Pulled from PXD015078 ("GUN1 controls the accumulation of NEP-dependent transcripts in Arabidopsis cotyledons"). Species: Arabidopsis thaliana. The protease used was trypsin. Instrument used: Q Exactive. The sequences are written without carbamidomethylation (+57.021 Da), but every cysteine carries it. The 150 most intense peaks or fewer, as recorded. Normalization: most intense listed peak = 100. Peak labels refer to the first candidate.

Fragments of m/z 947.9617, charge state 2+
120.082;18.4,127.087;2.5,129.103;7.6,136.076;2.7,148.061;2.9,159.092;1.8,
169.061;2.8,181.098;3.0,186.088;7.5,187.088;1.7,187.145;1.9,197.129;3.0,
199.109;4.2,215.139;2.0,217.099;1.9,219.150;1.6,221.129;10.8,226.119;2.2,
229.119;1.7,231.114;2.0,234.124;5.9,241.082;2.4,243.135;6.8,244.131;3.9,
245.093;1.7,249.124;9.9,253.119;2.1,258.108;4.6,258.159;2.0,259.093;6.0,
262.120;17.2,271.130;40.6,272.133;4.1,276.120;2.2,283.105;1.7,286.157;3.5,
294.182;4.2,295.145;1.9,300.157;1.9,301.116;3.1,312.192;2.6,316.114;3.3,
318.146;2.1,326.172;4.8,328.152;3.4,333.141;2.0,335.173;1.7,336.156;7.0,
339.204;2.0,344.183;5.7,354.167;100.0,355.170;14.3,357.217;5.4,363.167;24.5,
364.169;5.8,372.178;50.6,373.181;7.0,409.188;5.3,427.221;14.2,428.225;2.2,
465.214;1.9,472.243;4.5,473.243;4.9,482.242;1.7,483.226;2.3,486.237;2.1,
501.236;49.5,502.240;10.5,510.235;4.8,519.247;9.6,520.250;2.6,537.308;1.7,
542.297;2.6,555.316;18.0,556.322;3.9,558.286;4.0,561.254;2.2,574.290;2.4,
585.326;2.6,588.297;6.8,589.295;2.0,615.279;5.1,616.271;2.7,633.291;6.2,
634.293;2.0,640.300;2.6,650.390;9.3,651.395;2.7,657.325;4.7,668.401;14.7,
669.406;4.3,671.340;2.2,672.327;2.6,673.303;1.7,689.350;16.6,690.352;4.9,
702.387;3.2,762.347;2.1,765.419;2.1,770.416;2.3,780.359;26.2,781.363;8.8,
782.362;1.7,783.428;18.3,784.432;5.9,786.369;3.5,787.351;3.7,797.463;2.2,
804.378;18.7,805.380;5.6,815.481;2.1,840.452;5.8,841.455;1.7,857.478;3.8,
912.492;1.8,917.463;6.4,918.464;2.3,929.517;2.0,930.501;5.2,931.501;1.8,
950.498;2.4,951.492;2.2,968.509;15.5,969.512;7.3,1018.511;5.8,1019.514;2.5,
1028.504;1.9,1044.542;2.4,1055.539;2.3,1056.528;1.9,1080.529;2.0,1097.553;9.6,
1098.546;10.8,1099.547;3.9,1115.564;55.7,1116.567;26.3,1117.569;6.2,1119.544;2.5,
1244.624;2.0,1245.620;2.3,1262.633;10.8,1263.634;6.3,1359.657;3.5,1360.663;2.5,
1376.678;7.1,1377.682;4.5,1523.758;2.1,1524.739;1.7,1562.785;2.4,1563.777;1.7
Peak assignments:
148.061 y1
276.120 y2
333.141 y3
561.254 y5
689.350 y6
804.378 y7
917.463 y8
1018.511 y9
1115.564 y10
558.286 y10++
1262.633 y11
1376.678 y12
1523.758 y13
271.130 b2
372.178 b3
519.247 b4
633.291 b5
780.359 b6
1562.785 b13
258.108 y2-H2O
259.093 y2-NH3
316.114 y3-NH3
671.340 y6-H2O
672.327 y6-NH3
786.369 y7-H2O
787.351 y7-NH3
1097.553 y10-H2O
1098.546 y10-NH3
1244.624 y11-H2O
1359.657 y12-NH3
253.119 b2-H2O
354.167 b3-H2O
501.236 b4-H2O
615.279 b5-H2O
762.347 b6-H2O
243.135 a2
344.183 a3
181.098 int(PT-H2O)
186.088 int(GQ)
187.145 int(IT-CO)
197.129 int(IT-H2O)
199.109 int(PT)
215.139 int(IT)
221.129 int(TF-CO)
229.119 int(ID)
231.114 int(TF-H2O)
234.124 int(FN-CO)
244.131 int(DK)
249.124 int(TF)
262.120 int(FN)
294.182 int(PTI-H2O)
301.116 int(DGQ)
312.192 int(PTI)
357.217 int(IDK)
363.167 int(TFN)
409.188 int(FNF)
427.221 int(PTID)
472.243 int(DKLD)
510.235 int(TFNF)
555.316 int(PTIDK)
668.401 int(PTIDKL)
120.082 F immonium
272.133 b2 isotope
355.170 b3-H2O isotope
364.169 int(TFN) isotope
373.181 b3 isotope
428.225 int(PTID) isotope
502.240 b4-H2O isotope
520.250 b4 isotope
556.322 int(PTIDK) isotope
634.293 b5 isotope
669.406 int(PTIDKL) isotope
690.352 y6 isotope
781.363 b6 isotope
782.362 b6 2nd isotope
805.380 y7 isotope
918.464 y8 isotope
1019.514 y9 isotope
1099.547 y10-NH3 isotope
1116.567 y10 isotope
1117.569 y10 2nd isotope
1245.620 y11-H2O isotope
1263.634 y11 isotope
1360.663 y12-NH3 isotope
1377.682 y12 isotope
1563.777 b13 isotope
Match: (fo)-EITFNFPTIDKLDGQE, 0.90
Mods: formylation on the N-terminus | Molecular formula: C85H127N19O30 | Explained intensity: 79% | Bond coverage: 13 of 15 | Species: Arabidopsis thaliana | Order taken from the database: E1-I2, L12-D13